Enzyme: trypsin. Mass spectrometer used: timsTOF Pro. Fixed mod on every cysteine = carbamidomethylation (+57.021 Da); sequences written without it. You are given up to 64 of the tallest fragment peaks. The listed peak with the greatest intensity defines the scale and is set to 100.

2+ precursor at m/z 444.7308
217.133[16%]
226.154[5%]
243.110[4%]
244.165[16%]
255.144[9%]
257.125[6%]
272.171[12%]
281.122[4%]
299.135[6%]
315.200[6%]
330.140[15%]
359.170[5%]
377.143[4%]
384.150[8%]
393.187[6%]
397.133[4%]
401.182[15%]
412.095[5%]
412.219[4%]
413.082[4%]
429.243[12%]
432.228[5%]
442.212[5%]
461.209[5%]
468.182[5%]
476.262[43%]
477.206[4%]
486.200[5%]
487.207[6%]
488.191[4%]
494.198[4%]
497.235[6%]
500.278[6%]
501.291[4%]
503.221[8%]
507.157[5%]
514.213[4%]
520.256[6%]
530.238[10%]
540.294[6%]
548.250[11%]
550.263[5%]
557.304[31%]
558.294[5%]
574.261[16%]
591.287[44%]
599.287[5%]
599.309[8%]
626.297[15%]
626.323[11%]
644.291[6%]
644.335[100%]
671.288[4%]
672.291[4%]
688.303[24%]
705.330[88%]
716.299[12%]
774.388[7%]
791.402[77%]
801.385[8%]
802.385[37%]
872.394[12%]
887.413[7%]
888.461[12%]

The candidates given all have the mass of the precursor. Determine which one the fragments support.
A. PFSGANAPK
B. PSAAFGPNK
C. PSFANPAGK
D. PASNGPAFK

The answer is A.

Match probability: 99%
Peak annotations: {"217.13": "a2", "226.15": "y2-H2O", "243.11": "int. GAN", "244.17": "y2", "257.13": "int. ANA", "315.20": "y3", "330.14": "int. SGAN", "412.22": "y4-NH3", "429.24": "y4", "442.21": "b5-H2O", "500.28": "y5", "557.30": "y6", "574.26": "b6", "626.32": "y7-H2O", "644.34": "y7", "791.40": "y8"}